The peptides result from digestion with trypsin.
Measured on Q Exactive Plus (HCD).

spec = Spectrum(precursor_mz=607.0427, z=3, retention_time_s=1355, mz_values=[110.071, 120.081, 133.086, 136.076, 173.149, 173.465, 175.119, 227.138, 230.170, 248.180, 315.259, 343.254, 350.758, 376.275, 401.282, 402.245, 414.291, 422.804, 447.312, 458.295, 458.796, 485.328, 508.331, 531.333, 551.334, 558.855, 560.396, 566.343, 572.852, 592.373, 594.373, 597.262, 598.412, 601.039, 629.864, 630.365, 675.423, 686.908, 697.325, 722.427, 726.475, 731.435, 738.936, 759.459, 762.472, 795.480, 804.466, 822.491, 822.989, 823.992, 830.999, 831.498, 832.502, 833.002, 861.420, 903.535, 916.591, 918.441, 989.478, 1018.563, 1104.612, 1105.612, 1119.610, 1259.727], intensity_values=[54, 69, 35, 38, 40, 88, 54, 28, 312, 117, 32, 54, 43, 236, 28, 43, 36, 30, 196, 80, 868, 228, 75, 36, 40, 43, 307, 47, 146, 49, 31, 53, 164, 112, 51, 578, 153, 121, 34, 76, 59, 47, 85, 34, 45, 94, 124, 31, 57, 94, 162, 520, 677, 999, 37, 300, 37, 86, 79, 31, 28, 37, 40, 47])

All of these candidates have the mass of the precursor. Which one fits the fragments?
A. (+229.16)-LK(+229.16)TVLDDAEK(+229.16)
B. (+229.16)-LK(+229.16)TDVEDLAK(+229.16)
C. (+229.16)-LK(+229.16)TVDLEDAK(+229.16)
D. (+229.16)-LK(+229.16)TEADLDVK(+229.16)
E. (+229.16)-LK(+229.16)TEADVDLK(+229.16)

The answer is B.

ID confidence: 99%
Peaks accounted for:
b4^2: 458.796
b7^2: 630.365
intact tag: 230.170
y3: 560.396
y6: 903.535
y1: 376.275
y2: 447.312
y4: 675.423
b6^2: 572.852
y5: 804.466
b8^2: 686.908
precursor-H2O^3: 601.039
y9^2: 738.936
b9^2: 722.427
b5^2: 508.331
b1: 343.254
b7: 1259.727
b2^2: 350.758
y8: 1119.610
b4: 916.591
a1: 315.259
y7: 1018.563
b3^2: 401.282